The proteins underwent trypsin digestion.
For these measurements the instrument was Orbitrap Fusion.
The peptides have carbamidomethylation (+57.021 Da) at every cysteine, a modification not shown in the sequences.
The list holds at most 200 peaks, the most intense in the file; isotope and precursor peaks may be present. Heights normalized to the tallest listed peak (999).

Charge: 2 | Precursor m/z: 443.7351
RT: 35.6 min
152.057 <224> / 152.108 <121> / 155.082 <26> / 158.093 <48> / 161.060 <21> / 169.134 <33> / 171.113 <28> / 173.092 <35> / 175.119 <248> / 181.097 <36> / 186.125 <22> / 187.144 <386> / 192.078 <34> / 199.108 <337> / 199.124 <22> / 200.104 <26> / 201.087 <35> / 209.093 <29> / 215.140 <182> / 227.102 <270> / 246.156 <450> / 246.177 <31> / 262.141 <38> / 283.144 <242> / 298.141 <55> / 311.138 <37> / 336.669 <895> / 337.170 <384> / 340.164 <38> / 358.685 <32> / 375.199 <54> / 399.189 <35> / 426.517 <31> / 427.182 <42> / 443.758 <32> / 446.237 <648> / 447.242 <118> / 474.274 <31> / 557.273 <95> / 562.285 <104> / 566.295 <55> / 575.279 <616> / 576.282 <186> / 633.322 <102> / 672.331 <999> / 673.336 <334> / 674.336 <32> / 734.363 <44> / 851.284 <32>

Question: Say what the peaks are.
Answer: [(175.119, "y1"), (246.156, "y2"), (375.199, "y3"), (446.237, "y4"), (575.279, "y5"), (672.331, "y6"), (336.669, "y6^2"), (215.140, "b2"), (158.093, "y1-17"), (557.273, "y5-18"), (187.144, "a2"), (171.113, "internal TP-28"), (173.092, "internal EA-28"), (181.097, "internal TP-18"), (199.108, "internal TP"), (201.087, "internal EA"), (209.093, "internal PE-18"), (227.102, "internal PE"), (298.141, "internal PEA"), (399.189, "internal TPEA"), (427.182, "internal PEAE"), (337.170, "y6^2 iso1"), (447.242, "y4 iso1"), (576.282, "y5 iso1"), (673.336, "y6 iso1"), (674.336, "y6 iso2")]

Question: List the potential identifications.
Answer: LTPEAEAR [very high]

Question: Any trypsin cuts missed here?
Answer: None present.

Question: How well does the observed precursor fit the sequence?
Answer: With a calculated m/z of 443.7351, the error comes to +0.1 ppm.

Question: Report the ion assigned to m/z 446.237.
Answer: m/z 446.237 is labelled y4, which refers to the last 4 residues (AEAR), charge 1+.

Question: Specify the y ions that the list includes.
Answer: y1, y2, y3, y4, y5 and y6.